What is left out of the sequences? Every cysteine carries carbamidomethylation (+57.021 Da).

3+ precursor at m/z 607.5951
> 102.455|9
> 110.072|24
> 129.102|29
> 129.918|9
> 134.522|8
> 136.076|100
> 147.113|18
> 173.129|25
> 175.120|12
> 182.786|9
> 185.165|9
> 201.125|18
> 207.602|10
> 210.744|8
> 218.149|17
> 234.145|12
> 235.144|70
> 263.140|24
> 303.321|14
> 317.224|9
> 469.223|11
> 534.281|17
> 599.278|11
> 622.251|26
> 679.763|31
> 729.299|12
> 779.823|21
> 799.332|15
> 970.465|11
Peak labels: immonium H (110.07) | y_1-H2O (129.10) | immonium Y (136.08) | y_1 (147.11) | internal-TV-CO (173.13) | internal-TV (201.13) | a_2 (235.14) | b_2 (263.14) | y_10(2+) (622.25) | y_11(2+) (679.76) | y_12(2+) (729.30) | y_13(2+) (779.82) | y_6 (799.33)
Peptide candidates:
1) VYTVDNSQDHSHCMK | highly likely, 90%
PTMs: only the fixed ones | Chemical formula: C74H113N23O27S2 | Calculated monoisotopic mass: 1819.7618 Da | Explained intensity: 70% | Backbone bonds with an ion: 6 of 14 | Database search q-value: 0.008 | Order taken from the database: V1-Y2, N6-D9, H10-M14

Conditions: Protein cleavage by trypsin. Peptide fragmentation: HCD.